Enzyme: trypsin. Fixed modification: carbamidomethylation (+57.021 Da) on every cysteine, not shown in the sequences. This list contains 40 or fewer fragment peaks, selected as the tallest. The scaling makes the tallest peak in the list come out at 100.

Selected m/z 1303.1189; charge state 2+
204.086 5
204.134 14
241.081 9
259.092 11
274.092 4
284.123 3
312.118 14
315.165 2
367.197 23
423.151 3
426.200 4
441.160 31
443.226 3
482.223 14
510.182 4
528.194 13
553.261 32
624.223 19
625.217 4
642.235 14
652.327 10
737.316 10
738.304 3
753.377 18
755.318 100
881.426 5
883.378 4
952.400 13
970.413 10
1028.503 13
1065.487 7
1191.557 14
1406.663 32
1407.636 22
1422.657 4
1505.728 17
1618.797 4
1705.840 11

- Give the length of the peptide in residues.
  The peptide is 23 residues long.

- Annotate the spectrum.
  y2 = 204.13, y3 = 367.20, y4 = 482.22, y5 = 553.26, y6 = 652.33, y7 = 753.38, y8 = 881.43, y9 = 1028.50, y10 = 1191.56, y12 = 1406.66, y13 = 1505.73, y14 = 1618.80, y15 = 1705.84, b3-NH3 = 312.12, b4-NH3 = 441.16, b5-NH3 = 528.19, b6-NH3 = 642.24, b7-NH3 = 755.32, b8-NH3 = 883.38, b9-NH3 = 970.41, int. EE-H2O = 241.08, int. EE = 259.09, int. SNL = 315.17, int. SNLQ = 443.23

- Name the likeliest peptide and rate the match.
  QAEESNLQSLVSQYFQTVADYGK, probability 99%

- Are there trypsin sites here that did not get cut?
  No site was missed.

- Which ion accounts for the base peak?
  The peak at m/z 755.318 belongs to b7-NH3, i.e. the first 7 residues (QAEESNL), charge 1+ after loss of ammonia.

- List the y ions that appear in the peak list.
  y2, y3, y4, y5, y6, y7, y8, y9, y10, y12, y13, y14 and y15.